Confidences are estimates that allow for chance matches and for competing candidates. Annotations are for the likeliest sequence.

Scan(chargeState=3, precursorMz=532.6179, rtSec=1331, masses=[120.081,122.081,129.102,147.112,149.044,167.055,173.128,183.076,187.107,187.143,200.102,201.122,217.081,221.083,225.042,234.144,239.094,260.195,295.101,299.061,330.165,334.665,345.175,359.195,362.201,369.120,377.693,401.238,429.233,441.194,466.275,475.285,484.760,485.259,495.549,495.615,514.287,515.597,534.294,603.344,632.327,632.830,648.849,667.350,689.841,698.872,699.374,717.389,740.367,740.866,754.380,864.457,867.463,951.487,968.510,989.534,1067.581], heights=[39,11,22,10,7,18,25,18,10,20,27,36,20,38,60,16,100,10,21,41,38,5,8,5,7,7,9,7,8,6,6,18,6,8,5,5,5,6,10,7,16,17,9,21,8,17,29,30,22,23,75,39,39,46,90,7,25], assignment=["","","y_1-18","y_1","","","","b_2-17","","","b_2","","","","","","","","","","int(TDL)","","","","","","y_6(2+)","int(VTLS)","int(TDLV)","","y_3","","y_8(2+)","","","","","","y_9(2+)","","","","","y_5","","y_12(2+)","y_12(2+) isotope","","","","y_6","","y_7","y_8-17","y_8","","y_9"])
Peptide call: AQTDLVTLSSNYRK - 0.99
Mods: none
Chemical formula: C68H114N20O24
Error: +0.2 ppm
Explained intensity: 41%
Backbone bonds with an ion: 8 of 13
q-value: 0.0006
Protein's organism: Spironucleus salmonicida
Neutral mass: 1594.832 Da
Order not shown by the fragments: A1-Q2, T3-L5, S10-N11, Y12-R13

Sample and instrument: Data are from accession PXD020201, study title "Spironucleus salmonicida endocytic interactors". The specimen is from Spironucleus salmonicida. Experimental condition: extract: native anti-HA co-immunoprecipitation eluate. Proteins were proteolysed with trypsin. The measurements were made on Orbitrap Fusion Lumos.